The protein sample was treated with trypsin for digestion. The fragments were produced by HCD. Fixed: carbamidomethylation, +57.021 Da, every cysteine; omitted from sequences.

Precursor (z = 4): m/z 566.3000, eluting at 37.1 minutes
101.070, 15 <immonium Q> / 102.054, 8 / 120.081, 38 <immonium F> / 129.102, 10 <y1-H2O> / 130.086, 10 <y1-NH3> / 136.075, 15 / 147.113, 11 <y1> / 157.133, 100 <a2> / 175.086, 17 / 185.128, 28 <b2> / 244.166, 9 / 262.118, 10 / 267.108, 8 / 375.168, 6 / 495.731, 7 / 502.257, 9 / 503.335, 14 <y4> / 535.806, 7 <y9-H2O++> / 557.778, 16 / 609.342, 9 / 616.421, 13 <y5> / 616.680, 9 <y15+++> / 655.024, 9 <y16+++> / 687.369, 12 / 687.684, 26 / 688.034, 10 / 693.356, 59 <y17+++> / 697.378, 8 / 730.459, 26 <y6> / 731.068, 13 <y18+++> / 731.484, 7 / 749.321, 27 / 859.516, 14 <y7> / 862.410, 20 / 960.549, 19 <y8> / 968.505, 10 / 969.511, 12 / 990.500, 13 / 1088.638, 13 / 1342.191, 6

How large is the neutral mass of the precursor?
Result 2261.171 Da; calc: (m/z − 1.00728) × 4.

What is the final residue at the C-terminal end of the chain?
K, lysine.

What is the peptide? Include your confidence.
1. ALDDSRFQIQQTENIIRSK	0.99

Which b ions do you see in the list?
b2.